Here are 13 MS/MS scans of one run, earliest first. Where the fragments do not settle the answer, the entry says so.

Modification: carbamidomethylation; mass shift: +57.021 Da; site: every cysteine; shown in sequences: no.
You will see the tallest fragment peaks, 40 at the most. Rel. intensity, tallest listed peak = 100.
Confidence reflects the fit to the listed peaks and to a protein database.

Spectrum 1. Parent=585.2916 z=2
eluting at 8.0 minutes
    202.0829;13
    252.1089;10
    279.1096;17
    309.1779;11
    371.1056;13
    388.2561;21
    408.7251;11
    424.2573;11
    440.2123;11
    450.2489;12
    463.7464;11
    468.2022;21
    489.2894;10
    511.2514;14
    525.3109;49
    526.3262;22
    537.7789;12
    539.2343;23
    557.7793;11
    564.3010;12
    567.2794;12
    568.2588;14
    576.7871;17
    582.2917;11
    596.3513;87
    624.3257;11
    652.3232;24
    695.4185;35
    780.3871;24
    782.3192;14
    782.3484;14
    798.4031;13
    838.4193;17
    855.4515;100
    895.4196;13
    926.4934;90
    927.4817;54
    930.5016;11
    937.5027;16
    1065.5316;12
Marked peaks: nothing assigned
Best candidate: no confident match
Measured neutral mass: 1168.569 Da

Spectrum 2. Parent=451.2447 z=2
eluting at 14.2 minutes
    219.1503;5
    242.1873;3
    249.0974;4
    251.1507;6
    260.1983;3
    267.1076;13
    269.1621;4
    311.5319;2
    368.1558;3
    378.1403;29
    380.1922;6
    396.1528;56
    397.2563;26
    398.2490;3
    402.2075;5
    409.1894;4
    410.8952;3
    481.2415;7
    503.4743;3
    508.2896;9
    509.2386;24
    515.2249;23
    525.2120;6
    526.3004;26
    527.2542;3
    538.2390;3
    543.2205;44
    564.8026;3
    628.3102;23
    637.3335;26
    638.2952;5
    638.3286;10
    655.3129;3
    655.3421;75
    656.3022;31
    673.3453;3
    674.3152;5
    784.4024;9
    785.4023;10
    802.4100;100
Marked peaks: 219.15 is a2, 242.19 is y2-H2O, 249.10 is internal EH-H2O, 251.15 is internal HL, 260.20 is y2, 267.11 is internal EH, 378.14 is internal EEH-H2O, 380.19 is internal EHL, 396.15 is internal EEH, 397.26 is y3, 508.29 is y4-H2O, 509.24 is internal EEHL, 526.30 is y4, 543.22 is internal FEEH, 637.33 is y5-H2O, 655.34 is y5, 784.40 is y6-H2O, 802.41 is y6
Best candidate: VFEEHLK
ID confidence: 0.95
Next best: -
Formula: C42H64N10O12
Share of listed intensity explained: 74%
Measured neutral mass: 900.475 Da
Order not shown by the fragments: L6-K7

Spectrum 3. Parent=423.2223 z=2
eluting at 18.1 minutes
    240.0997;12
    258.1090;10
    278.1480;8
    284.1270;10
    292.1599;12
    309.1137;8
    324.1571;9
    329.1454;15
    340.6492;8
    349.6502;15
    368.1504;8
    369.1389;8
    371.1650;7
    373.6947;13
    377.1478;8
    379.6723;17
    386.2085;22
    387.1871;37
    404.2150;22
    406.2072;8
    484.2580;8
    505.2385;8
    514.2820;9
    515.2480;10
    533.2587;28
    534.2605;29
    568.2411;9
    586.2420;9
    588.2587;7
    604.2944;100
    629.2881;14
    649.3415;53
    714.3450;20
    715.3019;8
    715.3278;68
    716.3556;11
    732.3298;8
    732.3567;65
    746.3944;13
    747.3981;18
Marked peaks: nothing assigned
Best candidate: no confident match
Measured neutral mass: 844.430 Da

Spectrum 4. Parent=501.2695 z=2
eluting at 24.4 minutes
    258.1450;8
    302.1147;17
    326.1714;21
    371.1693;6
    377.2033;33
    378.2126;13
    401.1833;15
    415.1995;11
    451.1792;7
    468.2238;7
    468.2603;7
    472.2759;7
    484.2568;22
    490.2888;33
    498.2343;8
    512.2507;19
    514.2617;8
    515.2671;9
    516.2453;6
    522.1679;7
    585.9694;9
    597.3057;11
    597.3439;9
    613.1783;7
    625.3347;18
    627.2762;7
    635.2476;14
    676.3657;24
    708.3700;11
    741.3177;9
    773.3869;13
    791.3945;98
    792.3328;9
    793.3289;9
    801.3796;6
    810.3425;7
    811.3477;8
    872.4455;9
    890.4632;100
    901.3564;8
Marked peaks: 258.15 is y2-H2O, 302.11 is b2, 371.17 is a3, 377.20 is y3, 472.28 is y4-H2O, 484.26 is a4, 490.29 is y4, 512.25 is b4, 597.34 is a5, 625.33 is b5, 708.37 is b6-H2O
Best candidate: DWPIITEK
ID confidence: 0.40
Next best: -
Measured neutral mass: 1000.524 Da

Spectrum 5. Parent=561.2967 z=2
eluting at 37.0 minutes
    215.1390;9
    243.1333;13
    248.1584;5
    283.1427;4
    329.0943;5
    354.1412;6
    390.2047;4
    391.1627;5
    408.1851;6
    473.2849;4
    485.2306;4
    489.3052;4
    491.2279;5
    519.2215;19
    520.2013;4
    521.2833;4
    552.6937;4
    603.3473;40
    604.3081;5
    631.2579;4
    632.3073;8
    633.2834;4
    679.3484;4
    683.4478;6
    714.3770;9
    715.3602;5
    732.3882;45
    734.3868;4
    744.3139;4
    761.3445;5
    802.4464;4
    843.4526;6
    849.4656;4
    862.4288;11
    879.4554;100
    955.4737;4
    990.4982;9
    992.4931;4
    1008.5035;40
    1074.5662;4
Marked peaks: 215.14 is a2, 243.13 is b2, 248.16 is y2, 390.20 is b3, 391.16 is internal FEN, 489.31 is y4, 519.22 is internal FENQ, 520.20 is internal EFEN, 603.35 is y5, 633.28 is b5, 714.38 is y6-H2O, 715.36 is y6-NH3, 732.39 is y6, 744.31 is b6-NH3, 761.34 is b6, 862.43 is y7-NH3, 879.46 is y7, 990.50 is y8-H2O, 1008.50 is y8
Best candidate: LEFENQITK
ID confidence: 0.99
Next best: -
Formula: C50H80N12O17
Share of listed intensity explained: 77%
Measured neutral mass: 1120.579 Da
Order not shown by the fragments: T8-K9

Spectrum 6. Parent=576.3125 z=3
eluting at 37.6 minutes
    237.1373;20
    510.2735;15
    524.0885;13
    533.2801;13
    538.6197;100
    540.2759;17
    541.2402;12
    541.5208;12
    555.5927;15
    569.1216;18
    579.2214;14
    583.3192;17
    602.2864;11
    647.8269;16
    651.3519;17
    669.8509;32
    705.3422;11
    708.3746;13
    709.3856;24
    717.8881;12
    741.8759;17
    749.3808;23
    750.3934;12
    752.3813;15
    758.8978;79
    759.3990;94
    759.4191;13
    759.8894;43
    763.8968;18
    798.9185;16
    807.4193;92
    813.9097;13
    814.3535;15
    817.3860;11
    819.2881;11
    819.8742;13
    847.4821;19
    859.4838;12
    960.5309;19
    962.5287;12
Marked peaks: 510.27 is b9-H2O^2, 538.62 is y14^3, 540.28 is b5, 541.24 is internal PTNNN, 651.35 is y11^2, 708.37 is y12^2, 717.89 is b13-NH3^2, 750.39 is y13-NH3^2, 758.90 is y13^2, 759.40 is y13^2 M+1, 798.92 is y14-NH3^2, 807.42 is y14^2, 960.53 is y8
Best candidate: LPTNNNLNRPGIFEK
ID confidence: 0.90
Next best: -
Formula: C76H123N23O23
Share of listed intensity explained: 52%
Measured neutral mass: 1725.916 Da
Order not shown by the fragments: N6-L7, N8-K15

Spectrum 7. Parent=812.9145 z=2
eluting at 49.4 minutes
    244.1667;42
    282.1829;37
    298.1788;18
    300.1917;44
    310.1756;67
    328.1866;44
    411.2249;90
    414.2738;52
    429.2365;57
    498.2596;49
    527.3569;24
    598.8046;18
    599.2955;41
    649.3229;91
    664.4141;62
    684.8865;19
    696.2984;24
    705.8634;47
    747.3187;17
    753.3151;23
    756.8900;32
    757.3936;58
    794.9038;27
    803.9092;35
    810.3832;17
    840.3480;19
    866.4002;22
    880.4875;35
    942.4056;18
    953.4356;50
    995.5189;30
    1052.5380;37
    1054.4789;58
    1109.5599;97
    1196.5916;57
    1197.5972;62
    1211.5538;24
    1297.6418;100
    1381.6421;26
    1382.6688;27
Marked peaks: 244.17 is y2, 414.27 is y4, 527.36 is y5, 664.41 is y6, 803.91 is p-H2O^2, 1211.55 is b12, 1381.64 is b14
Best candidate: [+42.0106]-ASITSGGDTEHLGIPK
ID confidence: 0.60
Next best: -
Measured neutral mass: 1623.814 Da

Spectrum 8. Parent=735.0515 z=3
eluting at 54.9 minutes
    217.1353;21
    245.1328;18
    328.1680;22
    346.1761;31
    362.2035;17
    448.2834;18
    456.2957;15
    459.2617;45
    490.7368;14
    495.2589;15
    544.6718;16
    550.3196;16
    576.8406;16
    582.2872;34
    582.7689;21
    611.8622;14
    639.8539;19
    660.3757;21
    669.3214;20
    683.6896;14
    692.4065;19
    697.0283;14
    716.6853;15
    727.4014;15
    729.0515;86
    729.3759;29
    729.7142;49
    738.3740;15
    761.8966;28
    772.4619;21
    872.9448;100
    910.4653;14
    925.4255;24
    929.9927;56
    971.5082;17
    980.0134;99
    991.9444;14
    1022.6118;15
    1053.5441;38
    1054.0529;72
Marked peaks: nothing assigned
Best candidate: unidentified
Measured neutral mass: 2202.133 Da

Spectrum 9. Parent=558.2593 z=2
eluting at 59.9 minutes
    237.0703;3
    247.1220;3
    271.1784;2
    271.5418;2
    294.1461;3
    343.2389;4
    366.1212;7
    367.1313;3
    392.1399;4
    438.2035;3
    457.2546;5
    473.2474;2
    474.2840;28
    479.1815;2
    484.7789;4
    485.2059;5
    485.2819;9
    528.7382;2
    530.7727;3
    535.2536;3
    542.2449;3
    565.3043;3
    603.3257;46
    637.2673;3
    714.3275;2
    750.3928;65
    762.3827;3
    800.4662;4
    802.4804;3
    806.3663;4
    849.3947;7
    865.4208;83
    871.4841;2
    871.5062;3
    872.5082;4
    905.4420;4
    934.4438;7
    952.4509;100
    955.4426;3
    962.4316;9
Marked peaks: 271.18 is y2-NH3, 457.25 is y3-NH3, 474.28 is y3, 603.33 is y4, 750.39 is y5, 865.42 is y6, 934.44 is y7-H2O, 952.45 is y7
Best candidate: YSDFEWLR
ID confidence: 0.95
Next best: -
Formula: C53H70N12O15
Share of listed intensity explained: 74%
Measured neutral mass: 1114.504 Da
Order not shown by the fragments: W6-R8

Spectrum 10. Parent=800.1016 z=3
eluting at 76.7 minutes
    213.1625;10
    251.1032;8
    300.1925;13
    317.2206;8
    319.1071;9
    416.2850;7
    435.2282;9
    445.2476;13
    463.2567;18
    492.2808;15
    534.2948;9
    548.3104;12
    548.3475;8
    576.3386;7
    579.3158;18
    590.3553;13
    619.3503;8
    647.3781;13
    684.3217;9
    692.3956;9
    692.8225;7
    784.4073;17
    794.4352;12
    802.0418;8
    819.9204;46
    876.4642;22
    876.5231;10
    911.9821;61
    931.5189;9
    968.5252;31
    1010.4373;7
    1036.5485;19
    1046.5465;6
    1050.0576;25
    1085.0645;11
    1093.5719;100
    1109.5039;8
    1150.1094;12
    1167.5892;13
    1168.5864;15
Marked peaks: nothing assigned
Best candidate: no reliable match
Measured neutral mass: 2397.283 Da
Several fragments fit a peptide of similar m/z: GCTLMCAILSPTFK/2 at m/z 799.89, with 319.11 is b3, 492.28 is y4, 579.32 is y5, 692.40 is y6, 876.52 is y8, 1036.55 is y9, 1167.59 is y10

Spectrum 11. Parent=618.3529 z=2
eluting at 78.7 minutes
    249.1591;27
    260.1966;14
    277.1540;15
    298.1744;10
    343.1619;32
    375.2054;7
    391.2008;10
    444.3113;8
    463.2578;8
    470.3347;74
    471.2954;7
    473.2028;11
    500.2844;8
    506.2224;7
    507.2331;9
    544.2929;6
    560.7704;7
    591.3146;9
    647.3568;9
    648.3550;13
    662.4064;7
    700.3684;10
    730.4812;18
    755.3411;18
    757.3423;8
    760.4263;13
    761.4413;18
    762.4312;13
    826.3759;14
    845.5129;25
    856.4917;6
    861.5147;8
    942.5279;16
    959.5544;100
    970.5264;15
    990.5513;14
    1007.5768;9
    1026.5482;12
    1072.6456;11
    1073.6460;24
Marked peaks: 249.16 is a2, 260.20 is y2, 277.15 is b2, 343.16 is internal LND, 391.20 is b3, 470.33 is y4, 471.30 is internal IFPI, 506.22 is b4, 730.48 is y6, 845.51 is y7, 942.53 is y8-NH3, 959.55 is y8, 1072.65 is y9
Best candidate: YLNDIFPIIK
ID confidence: 0.90
Next best: -
Formula: C61H94N12O15
Share of listed intensity explained: 55%
Measured neutral mass: 1234.691 Da
Order not shown by the fragments: I5-F6, P7-I8, I9-K10

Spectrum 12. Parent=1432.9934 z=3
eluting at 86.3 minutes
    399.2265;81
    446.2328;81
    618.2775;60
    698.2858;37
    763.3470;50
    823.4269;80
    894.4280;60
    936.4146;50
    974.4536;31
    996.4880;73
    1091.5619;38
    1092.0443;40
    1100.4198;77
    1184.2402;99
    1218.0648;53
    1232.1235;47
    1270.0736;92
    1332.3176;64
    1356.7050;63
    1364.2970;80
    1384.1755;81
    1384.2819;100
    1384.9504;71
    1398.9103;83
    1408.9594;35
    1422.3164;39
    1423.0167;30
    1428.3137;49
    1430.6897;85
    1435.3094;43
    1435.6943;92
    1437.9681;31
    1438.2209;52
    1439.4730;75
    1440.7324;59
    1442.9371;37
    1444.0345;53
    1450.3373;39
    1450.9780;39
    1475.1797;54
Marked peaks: nothing assigned
Best candidate: unknown
Measured neutral mass: 4295.958 Da

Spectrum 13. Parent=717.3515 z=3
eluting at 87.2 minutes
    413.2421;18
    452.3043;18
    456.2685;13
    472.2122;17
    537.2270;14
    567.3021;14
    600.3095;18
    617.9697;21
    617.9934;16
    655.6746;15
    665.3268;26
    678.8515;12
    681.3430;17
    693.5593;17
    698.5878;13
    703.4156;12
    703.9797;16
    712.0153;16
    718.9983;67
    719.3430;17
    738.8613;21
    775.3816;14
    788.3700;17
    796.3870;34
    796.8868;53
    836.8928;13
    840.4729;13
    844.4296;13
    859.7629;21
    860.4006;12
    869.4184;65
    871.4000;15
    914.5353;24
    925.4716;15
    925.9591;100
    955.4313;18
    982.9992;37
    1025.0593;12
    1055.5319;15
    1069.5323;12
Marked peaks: 413.24 is b4, 665.33 is y11^2, 738.86 is y12^2, 869.42 is y14^2, 871.40 is y7, 925.96 is y15^2, 1055.53 is y9
Best candidate: DALIFNFHHALFDFPSMK
ID confidence: 0.90
Next best: -
Formula: C103H144N24O25S
Share of listed intensity explained: 29%
Measured neutral mass: 2149.033 Da
Order not shown by the fragments: D1-L3, F5-N6, A10-L11, F12-K18

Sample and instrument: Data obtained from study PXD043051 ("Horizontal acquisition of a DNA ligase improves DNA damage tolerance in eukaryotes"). The sample originates from Adineta vaga. Experimental condition: material: whole animal soluble protein extract. Digestion of the proteins employed trypsin. Analysis was carried out on timsTOF Pro.